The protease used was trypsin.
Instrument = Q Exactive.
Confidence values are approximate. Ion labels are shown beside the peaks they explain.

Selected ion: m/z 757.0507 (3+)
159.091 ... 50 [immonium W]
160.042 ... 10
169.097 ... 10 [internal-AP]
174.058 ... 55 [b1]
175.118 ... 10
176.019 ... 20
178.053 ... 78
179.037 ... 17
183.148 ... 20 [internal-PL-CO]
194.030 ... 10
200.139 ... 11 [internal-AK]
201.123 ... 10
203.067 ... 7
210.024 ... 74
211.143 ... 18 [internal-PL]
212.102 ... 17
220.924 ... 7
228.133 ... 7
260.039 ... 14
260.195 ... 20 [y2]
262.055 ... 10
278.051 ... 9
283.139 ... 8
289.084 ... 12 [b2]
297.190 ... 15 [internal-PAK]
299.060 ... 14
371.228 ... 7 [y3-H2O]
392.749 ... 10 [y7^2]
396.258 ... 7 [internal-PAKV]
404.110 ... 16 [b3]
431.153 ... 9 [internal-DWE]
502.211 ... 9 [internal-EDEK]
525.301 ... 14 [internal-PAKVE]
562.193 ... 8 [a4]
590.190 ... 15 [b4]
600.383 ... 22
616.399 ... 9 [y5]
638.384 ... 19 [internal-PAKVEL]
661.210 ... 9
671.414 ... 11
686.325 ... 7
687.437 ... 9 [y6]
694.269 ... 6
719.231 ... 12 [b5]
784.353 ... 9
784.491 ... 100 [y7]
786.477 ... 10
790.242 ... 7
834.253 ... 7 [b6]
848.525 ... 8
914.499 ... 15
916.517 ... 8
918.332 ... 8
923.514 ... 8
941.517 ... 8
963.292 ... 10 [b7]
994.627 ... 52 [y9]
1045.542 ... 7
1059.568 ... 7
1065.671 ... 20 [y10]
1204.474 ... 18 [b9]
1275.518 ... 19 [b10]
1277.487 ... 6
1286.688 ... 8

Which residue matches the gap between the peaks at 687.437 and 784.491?
The residue matching the gap of 97.054 is proline (P), residue mass 97.053.

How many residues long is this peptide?
The peptide has 19 residues.

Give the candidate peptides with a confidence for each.
(ac)-MDDWEDEKIAPLPAKVELK (high)

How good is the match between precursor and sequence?
The mass error is -2.0 ppm, as the calculated m/z is 757.0522.

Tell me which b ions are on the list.
b1, b2, b3, b4, b5, b6, b7, b9 and b10.